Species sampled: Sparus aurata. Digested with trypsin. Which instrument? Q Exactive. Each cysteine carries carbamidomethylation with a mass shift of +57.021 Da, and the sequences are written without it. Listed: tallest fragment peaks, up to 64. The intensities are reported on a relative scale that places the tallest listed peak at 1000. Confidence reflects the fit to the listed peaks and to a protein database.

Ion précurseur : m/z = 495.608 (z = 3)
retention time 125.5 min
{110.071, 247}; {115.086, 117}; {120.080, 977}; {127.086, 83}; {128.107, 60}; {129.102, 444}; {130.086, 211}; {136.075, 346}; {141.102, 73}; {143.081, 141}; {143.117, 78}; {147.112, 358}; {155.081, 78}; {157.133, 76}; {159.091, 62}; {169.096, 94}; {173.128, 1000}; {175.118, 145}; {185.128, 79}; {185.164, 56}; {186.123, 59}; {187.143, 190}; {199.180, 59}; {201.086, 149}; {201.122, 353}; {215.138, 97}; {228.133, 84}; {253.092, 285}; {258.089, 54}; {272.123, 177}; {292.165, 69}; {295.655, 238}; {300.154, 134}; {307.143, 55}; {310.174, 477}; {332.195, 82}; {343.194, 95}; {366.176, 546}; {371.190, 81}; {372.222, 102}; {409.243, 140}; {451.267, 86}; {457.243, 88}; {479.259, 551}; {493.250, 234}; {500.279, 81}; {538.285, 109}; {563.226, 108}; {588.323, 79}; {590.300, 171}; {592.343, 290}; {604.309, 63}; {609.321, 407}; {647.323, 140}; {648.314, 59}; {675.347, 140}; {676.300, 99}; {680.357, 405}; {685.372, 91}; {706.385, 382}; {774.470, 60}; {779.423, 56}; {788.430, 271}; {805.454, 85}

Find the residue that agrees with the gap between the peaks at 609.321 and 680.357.
Spacing 71.036 -> alanine (A), residue mass 71.037.

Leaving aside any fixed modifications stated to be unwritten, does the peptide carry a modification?
No.

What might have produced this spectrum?
DHLLLNVAAEVYK [almost certain, 99%]

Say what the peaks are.
110.071 -> immonium H, 115.086 -> int(AA-CO), 129.102 -> y1-H2O, 130.086 -> y1-NH3, 136.075 -> immonium Y, 143.081 -> int(AA), 147.112 -> y1, 201.086 -> int(AE), 228.133 -> int(LN), 253.092 -> b2, 272.123 -> int(AAE), 292.165 -> y2-H2O, 300.154 -> int(AEV), 310.174 -> y2, 366.176 -> b3, 371.190 -> int(VAAE), 409.243 -> y3, 451.267 -> a4, 479.259 -> b4, 538.285 -> y4, 588.323 -> b11²⁺, 592.343 -> b5, 609.321 -> y5, 680.357 -> y6, 706.385 -> b6, 779.423 -> y7, 788.430 -> b7-NH3, 805.454 -> b7

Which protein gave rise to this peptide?
Si:ch211-210b2.2 (LOC115569421, A0A671THX7), residues 499 to 511.

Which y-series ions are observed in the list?
y1, y2, y3, y4, y5, y6 and y7.